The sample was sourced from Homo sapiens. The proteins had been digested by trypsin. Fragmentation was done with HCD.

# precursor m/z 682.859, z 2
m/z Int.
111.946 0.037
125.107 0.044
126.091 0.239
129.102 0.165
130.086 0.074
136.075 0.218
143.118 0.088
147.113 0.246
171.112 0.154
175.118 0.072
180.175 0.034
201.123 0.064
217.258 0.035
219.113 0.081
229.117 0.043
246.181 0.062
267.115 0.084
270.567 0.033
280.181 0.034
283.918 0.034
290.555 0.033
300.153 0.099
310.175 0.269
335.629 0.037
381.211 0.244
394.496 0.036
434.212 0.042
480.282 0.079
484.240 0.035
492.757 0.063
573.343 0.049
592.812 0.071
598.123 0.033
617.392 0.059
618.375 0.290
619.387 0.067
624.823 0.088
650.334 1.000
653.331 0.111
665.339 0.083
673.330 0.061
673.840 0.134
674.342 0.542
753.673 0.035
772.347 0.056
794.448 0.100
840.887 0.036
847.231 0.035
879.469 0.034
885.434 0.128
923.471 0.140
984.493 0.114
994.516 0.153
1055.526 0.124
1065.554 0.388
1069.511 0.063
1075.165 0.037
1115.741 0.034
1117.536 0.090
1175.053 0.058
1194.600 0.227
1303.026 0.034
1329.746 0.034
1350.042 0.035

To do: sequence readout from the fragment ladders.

Since the precursor at m/z 682.859 has charge 2+, its neutral mass is 1363.703 Da.

Series: y; read from: C-terminus; start: water plus a proton (19.018):
y1 147.113: +128.095 = K
y2 310.175: +163.062 = Y
y3 381.211: +71.036 = A
y4 480.282: +99.071 = V
y? 794.448: +314.166 = maybe K + W; order not shown
y? 923.471: +129.023 = E
y? 994.516: +71.045 = A
y? 1065.554: +71.038 = A
y? 1194.600: +129.046 = E
From the final y ion to the full peptide (MH+): 170.11 = maybe A + V, or G + L/I; order not shown

b series | from N-terminus | start H+ (1.007):
b? 171.112: +170.105 = maybe A + V, or G + L/I; order not shown
b? 300.153: +129.041 = E
b? 772.347: +472.194 = an unassigned stretch
b? 885.434: +113.087 = L/I
b? 984.493: +99.059 = V
b? 1055.526: +71.033 = A
Step from the last b ion to MH+ less water: 291.17 = maybe K + Y; order not shown

Joining the ladders at b 772.347 and y 794.448: 201.08 = maybe N + S; order not shown

Sequence with mass gaps: <170.105>EAAE<201.08>LVAYK. Leu and Ile weigh the same, so both are written L.

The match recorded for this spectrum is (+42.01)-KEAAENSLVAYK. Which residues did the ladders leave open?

Gap 170.105 -> (+42.01)-K (170.106)
Gap 201.08 -> NS (201.075)
Calculated mass 1363.698 Da; observed 1363.703 Da.

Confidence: 99%
Assigned peaks:
  129.102 y1-H2O
  130.086 y1-NH3
  136.075 immonium Y
  143.118 a1
  147.113 y1
  171.112 b1
  201.123 internal SL
  300.153 b2
  310.175 y2
  381.211 y3
  434.212 b8-H2O(2+)
  480.282 y4
  484.240 b9-NH3(2+)
  492.757 b9(2+)
  673.840 parent-H2O(2+)
  674.342 parent-NH3(2+)
  772.347 b7
  794.448 y7
  885.434 b8
  923.471 y8
  984.493 b9
  994.516 y9
  1055.526 b10
  1065.554 y10
  1194.600 y11